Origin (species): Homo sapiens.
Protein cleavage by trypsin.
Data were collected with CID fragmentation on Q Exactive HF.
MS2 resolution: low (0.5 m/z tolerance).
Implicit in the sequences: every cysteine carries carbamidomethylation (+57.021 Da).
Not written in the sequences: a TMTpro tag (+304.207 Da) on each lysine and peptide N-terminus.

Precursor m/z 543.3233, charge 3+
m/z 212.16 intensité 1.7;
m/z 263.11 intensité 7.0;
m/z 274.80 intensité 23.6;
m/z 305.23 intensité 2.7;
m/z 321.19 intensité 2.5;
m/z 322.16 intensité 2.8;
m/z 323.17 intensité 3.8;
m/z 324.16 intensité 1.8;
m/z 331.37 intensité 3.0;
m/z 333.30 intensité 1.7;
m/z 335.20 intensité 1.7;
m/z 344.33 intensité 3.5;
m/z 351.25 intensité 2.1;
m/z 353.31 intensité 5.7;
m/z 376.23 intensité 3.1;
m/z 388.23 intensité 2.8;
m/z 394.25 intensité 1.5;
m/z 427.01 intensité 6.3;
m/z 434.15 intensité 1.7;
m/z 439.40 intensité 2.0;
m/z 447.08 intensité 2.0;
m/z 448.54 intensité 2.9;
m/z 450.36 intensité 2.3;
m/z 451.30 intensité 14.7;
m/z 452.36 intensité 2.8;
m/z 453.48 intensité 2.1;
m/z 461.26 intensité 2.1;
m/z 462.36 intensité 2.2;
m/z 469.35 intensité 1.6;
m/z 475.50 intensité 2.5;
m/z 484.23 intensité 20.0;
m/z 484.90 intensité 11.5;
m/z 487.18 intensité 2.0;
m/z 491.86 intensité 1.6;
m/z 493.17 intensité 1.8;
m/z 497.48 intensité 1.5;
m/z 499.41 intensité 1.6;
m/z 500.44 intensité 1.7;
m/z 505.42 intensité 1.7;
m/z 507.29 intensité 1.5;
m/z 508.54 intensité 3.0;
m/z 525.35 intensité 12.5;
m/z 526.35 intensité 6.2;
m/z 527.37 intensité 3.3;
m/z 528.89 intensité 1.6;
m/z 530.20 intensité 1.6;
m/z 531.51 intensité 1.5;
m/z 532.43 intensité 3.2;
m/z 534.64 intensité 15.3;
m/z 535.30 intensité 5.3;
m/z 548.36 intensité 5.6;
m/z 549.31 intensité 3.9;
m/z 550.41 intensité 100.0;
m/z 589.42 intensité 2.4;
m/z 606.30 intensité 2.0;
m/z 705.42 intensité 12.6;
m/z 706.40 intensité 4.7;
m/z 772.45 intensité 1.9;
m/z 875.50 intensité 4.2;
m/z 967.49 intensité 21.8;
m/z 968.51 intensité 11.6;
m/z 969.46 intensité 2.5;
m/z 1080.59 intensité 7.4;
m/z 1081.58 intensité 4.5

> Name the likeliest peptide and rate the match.
EATVFDLPK
Confidence: firm, 99%
Alternative assignments: n/a

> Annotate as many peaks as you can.
ion	m/z
y2++	274.80
y3++	331.37
b4-H2O++	344.33
b4++	353.31
y1+	451.30
y1+ isotope	452.36
y5++	462.36
b6++	484.23
b2-H2O+	487.18
y2+	548.36
b3+	606.30
b4+	705.42
b4+ isotope	706.40
b6+	967.49
b6+ isotope	968.51
b7+	1080.59
b7+ isotope	1081.58